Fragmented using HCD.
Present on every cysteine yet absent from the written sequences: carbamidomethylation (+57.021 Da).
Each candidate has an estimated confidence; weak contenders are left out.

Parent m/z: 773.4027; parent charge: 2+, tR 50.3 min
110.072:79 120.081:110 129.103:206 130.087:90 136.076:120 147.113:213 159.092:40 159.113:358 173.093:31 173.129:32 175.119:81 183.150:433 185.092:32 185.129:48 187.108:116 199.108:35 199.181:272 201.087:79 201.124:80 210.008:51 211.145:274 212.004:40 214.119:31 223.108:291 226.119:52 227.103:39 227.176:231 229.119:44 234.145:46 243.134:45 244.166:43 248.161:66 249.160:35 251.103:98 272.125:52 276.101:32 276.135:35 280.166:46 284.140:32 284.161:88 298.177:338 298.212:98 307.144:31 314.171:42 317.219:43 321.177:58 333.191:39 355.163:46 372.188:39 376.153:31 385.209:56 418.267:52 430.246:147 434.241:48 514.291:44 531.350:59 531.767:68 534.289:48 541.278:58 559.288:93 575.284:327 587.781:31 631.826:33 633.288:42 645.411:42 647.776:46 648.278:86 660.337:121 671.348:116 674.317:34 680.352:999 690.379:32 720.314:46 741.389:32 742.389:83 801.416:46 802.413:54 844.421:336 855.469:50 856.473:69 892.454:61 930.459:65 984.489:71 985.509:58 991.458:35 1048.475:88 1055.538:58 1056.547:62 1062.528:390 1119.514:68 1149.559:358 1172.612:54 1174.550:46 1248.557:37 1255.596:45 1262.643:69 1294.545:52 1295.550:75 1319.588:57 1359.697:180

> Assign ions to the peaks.
129.103 is y1-H2O | 130.087 is y1-NH3 | 136.076 is Imm-Y | 147.113 is y1 | 159.092 is Imm-W | 159.113 is a2 | 187.108 is b2 | 280.166 is internal-PIS-H2O | 284.161 is b3 | 298.177 is internal-PIS | 333.191 is y2 | 430.246 is y3 | 531.767 is y8++ | 541.278 is y4-H2O | 559.288 is y4 | 575.284 is y9++ | 631.826 is y10++ | 633.288 is internal-PYKDE | 671.348 is y11-H2O++ | 674.317 is y5 | 680.352 is y11++ | 802.413 is y6 | 855.469 is b8-NH3 | 1062.528 is y8 | 1149.559 is y9 | 1262.643 is y10 | 1359.697 is y11

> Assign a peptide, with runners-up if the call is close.
SVPISPYKDEPWK (confidence 99%)